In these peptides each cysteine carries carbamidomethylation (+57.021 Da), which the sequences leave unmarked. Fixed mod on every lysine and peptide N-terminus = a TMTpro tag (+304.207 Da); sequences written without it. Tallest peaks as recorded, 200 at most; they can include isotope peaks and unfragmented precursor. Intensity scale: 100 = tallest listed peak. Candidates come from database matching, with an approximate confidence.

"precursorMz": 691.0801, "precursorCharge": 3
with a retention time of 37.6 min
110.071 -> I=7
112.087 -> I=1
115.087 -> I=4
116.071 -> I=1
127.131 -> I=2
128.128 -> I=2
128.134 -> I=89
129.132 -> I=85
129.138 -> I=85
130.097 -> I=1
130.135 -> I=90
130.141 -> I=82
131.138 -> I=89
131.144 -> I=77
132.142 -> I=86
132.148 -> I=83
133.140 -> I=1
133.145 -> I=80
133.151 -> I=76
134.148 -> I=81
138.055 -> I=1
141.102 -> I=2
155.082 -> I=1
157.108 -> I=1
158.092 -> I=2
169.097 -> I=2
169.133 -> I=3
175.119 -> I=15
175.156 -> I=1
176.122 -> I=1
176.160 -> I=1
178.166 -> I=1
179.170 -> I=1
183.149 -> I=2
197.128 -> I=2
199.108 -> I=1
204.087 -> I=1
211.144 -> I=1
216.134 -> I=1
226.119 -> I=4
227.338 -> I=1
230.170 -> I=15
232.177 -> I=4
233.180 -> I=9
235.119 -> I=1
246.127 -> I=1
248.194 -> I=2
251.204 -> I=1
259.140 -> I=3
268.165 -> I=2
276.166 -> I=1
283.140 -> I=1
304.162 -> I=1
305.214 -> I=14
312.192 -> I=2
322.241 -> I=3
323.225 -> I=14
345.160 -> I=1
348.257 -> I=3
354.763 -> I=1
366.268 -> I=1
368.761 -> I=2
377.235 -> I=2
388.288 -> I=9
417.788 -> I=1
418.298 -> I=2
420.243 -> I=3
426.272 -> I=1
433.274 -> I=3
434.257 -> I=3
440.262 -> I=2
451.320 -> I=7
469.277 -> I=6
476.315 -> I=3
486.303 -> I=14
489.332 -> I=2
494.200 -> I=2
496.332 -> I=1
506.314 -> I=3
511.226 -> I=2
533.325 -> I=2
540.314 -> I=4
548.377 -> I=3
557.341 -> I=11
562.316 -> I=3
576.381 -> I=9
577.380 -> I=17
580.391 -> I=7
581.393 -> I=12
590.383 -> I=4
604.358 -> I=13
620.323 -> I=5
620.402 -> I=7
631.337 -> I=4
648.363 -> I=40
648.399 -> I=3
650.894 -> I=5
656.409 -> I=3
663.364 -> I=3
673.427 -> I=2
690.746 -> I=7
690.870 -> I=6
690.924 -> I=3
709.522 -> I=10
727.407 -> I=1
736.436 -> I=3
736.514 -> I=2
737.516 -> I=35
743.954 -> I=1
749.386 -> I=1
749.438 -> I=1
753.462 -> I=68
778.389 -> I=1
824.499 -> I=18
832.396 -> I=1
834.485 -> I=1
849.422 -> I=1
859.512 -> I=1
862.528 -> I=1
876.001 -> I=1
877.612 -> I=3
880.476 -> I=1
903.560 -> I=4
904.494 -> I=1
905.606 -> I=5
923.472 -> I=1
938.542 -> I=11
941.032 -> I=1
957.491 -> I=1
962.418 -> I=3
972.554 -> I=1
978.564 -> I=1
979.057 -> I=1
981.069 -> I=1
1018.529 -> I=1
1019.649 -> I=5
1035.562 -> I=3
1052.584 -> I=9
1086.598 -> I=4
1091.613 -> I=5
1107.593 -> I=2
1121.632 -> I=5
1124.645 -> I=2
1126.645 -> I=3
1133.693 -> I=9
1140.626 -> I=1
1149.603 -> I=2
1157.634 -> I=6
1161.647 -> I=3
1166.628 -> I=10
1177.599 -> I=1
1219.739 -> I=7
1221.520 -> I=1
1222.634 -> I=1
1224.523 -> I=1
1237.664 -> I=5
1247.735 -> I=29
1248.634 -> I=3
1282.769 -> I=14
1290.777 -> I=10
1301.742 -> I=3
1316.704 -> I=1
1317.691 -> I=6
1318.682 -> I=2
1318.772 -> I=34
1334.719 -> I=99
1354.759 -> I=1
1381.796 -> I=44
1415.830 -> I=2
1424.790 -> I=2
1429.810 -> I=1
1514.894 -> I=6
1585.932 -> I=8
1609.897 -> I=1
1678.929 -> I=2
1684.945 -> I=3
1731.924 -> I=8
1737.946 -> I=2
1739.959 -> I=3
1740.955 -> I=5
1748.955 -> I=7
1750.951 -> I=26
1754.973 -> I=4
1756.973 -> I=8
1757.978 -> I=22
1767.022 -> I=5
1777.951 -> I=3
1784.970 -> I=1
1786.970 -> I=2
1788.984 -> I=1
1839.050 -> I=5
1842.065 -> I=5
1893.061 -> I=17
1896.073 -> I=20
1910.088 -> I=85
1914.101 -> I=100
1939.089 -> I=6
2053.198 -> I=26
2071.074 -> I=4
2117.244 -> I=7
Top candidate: KPANNNAPVAPITR (99%)
PTMs: only the fixed ones | Monoisotopic mass: 2070.2195 Da | Precursor error: -0.5 ppm | Share of listed intensity explained: 65% | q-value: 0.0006 | Protein match: Protein transport protein sec16 (Sec16a, A0A8I5ZTA3) | Residues: 33-46 | Measured neutral mass: 2070.218 Da | Residues the ladder does not order: P11-I12
Labelled peaks: [(112.087, "imm. R-NH3"), (127.131, "tag reporter"), (128.128, "tag reporter"), (128.134, "tag reporter"), (129.132, "tag reporter"), (129.138, "tag reporter"), (130.135, "tag reporter"), (130.141, "tag reporter"), (131.138, "tag reporter"), (131.144, "tag reporter"), (132.142, "tag reporter"), (132.148, "tag reporter"), (133.140, "tag reporter"), (133.145, "tag reporter"), (133.151, "tag reporter"), (134.148, "tag reporter"), (157.108, "y1-H2O"), (158.092, "y1-NH3"), (175.119, "y1"), (176.122, "y1 iso1"), (259.140, "y2-NH3"), (268.165, "int. APV"), (276.166, "y2"), (283.140, "int. PAN"), (305.214, "intact tag"), (312.192, "int. PIT"), (377.235, "y7^2"), (417.788, "b2^2"), (469.277, "y4-NH3"), (486.303, "y4"), (511.226, "int. PANNN"), (540.314, "y5-NH3"), (557.341, "y5"), (656.409, "y6"), (709.522, "a1"), (736.436, "y7-NH3"), (737.516, "b1"), (749.438, "b9-NH3^2"), (753.462, "y7"), (824.499, "y8"), (877.612, "a3"), (905.606, "b3"), (938.542, "y9"), (1019.649, "b4"), (1035.562, "y10-NH3"), (1052.584, "y10"), (1133.693, "b5"), (1149.603, "y11-NH3"), (1166.628, "y11"), (1219.739, "a6"), (1237.664, "y12"), (1247.735, "b6"), (1290.777, "a7"), (1301.742, "b7-NH3"), (1316.704, "y13-H2O"), (1317.691, "y13-NH3"), (1318.772, "b7"), (1334.719, "y13"), (1415.830, "b8"), (1514.894, "b9"), (1585.932, "b10")]

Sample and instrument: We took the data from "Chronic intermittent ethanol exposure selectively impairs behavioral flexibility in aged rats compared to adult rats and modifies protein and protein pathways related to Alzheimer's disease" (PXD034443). The analysed material came from Rattus norvegicus. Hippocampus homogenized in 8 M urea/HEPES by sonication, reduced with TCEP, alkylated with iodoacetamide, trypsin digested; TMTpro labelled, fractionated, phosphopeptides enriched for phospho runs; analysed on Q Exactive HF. Experimental condition: material: hippocampus; time: aged (70 weeks old at start); tmt mix: ethanol gavage and water gavage rats; fraction: 13. The peptides come from proteins digested with trypsin. For these measurements the instrument was Q Exactive HF.